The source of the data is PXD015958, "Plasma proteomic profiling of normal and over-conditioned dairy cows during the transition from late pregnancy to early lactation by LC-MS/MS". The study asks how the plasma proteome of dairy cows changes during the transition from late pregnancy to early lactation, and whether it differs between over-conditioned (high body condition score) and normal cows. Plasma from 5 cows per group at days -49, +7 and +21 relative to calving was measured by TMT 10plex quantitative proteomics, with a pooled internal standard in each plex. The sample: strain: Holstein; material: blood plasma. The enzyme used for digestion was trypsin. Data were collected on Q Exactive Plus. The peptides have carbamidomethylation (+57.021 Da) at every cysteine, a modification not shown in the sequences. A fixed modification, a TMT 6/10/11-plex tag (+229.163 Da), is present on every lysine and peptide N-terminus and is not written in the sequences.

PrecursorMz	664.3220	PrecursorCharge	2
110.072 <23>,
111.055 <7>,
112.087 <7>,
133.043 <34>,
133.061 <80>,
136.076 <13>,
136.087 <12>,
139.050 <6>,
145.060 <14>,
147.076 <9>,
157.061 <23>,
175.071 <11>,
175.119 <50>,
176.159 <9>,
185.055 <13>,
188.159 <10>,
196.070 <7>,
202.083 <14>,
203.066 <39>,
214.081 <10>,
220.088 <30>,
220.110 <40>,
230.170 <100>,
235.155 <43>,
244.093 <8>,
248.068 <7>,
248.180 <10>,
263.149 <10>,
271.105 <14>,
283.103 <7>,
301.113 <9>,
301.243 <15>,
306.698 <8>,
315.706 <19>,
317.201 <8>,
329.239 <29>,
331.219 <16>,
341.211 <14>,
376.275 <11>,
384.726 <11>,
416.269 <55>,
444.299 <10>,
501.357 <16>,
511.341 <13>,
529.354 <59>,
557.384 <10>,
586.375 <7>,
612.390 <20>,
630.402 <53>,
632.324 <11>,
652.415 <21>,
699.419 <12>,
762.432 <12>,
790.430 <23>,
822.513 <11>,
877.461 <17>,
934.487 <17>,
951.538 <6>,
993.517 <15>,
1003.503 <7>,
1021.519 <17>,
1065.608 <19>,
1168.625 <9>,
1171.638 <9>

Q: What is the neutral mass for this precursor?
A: By the relation M = (m/z − 1.00728) × 2, M is 1326.629 Da.

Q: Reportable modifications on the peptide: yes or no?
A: None to report.

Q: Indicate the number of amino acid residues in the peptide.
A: It has 11 residues.

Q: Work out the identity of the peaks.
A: y1 +N at 133.06, b1 +V at 329.24, b2 +S at 416.27, b3 +I at 529.35, b4 +T at 630.40, b5 +C at 790.43, b6 +S at 877.46, b7 +G at 934.49, b8 +S at 1021.52, y2-H2O at 202.08, y2-NH3 at 203.07, b3-H2O at 511.34, b4-H2O at 612.39, b8-H2O at 1003.50, a1 at 301.24, a3 at 501.36, a5 at 762.43, a8 at 993.52, imm. C(cam) at 133.04, cleaved tag at 230.17

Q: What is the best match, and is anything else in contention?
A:
1. VSITCSGSSSN [very high, 99%]

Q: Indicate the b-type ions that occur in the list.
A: b1, b2, b3, b4, b5, b6, b7 and b8.

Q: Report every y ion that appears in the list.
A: y1.

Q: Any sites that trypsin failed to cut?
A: Zero missed sites.

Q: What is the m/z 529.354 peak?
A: m/z 529.354 is b3: the first 3 residues (VSI), charge 1+.